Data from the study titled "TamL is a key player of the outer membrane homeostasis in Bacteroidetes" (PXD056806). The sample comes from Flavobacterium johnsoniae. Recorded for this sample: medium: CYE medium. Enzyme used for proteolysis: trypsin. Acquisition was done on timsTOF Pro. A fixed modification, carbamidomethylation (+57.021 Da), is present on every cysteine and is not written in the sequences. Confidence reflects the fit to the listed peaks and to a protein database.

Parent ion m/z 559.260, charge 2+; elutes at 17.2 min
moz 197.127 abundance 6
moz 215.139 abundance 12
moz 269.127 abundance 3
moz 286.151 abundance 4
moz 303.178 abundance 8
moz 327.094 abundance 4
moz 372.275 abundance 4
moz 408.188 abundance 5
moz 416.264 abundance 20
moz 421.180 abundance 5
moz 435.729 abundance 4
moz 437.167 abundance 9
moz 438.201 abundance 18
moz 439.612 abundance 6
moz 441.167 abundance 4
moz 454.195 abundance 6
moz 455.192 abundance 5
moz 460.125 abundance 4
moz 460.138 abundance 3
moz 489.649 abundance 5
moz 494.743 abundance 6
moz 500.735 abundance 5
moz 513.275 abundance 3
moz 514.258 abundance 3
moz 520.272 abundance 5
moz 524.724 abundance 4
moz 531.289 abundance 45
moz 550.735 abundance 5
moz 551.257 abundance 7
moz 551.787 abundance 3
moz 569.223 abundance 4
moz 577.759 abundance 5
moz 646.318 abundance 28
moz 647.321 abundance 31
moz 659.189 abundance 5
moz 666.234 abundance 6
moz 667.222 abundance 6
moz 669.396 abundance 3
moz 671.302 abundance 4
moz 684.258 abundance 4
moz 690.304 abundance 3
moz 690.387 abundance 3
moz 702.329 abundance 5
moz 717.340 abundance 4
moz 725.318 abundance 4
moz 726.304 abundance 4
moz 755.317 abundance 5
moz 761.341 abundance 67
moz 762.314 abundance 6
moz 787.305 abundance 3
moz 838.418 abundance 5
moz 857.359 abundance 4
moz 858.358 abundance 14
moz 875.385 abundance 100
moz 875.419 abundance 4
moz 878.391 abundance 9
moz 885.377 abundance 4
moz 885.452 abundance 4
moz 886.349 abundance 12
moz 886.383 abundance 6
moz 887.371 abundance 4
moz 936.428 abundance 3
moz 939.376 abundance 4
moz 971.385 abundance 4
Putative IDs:
#1 EINDDDLQR [99%]
Intensity explained: 58%; Backbone bonds with an ion: 7 of 8; From protein: Topoisomerase-4 subunit A (SAMN05444388_105220, A0A1M5P390); Taxon: Flavobacterium johnsoniae
Assigned peaks:
moz 197.127 abundance 6 assignment n/a
moz 215.139 abundance 12 assignment a2
moz 269.127 abundance 3 assignment n/a
moz 286.151 abundance 4 assignment y2-NH3
moz 303.178 abundance 8 assignment y2
moz 327.094 abundance 4 assignment n/a
moz 372.275 abundance 4 assignment n/a
moz 408.188 abundance 5 assignment n/a
moz 416.264 abundance 20 assignment y3
moz 421.180 abundance 5 assignment n/a
moz 435.729 abundance 4 assignment n/a
moz 437.167 abundance 9 assignment n/a
moz 438.201 abundance 18 assignment y7^2
moz 439.612 abundance 6 assignment n/a
moz 441.167 abundance 4 assignment n/a
moz 454.195 abundance 6 assignment b4-H2O
moz 455.192 abundance 5 assignment n/a
moz 460.125 abundance 4 assignment n/a
moz 460.138 abundance 3 assignment n/a
moz 489.649 abundance 5 assignment n/a
moz 494.743 abundance 6 assignment y8^2
moz 500.735 abundance 5 assignment n/a
moz 513.275 abundance 3 assignment y4-H2O
moz 514.258 abundance 3 assignment y4-NH3
moz 520.272 abundance 5 assignment n/a
moz 524.724 abundance 4 assignment n/a
moz 531.289 abundance 45 assignment y4
moz 550.735 abundance 5 assignment n/a
moz 551.257 abundance 7 assignment n/a
moz 551.787 abundance 3 assignment n/a
moz 569.223 abundance 4 assignment b5-H2O
moz 577.759 abundance 5 assignment n/a
moz 646.318 abundance 28 assignment y5
moz 647.321 abundance 31 assignment n/a
moz 659.189 abundance 5 assignment n/a
moz 666.234 abundance 6 assignment n/a
moz 667.222 abundance 6 assignment n/a
moz 669.396 abundance 3 assignment n/a
moz 671.302 abundance 4 assignment n/a
moz 684.258 abundance 4 assignment b6-H2O
moz 690.304 abundance 3 assignment n/a
moz 690.387 abundance 3 assignment n/a
moz 702.329 abundance 5 assignment n/a
moz 717.340 abundance 4 assignment n/a
moz 725.318 abundance 4 assignment n/a
moz 726.304 abundance 4 assignment n/a
moz 755.317 abundance 5 assignment n/a
moz 761.341 abundance 67 assignment y6
moz 762.314 abundance 6 assignment n/a
moz 787.305 abundance 3 assignment n/a
moz 838.418 abundance 5 assignment n/a
moz 857.359 abundance 4 assignment n/a
moz 858.358 abundance 14 assignment y7-NH3
moz 875.385 abundance 100 assignment y7
moz 875.419 abundance 4 assignment n/a
moz 878.391 abundance 9 assignment n/a
moz 885.377 abundance 4 assignment n/a
moz 885.452 abundance 4 assignment n/a
moz 886.349 abundance 12 assignment n/a
moz 886.383 abundance 6 assignment n/a
moz 887.371 abundance 4 assignment n/a
moz 936.428 abundance 3 assignment n/a
moz 939.376 abundance 4 assignment n/a
moz 971.385 abundance 4 assignment n/a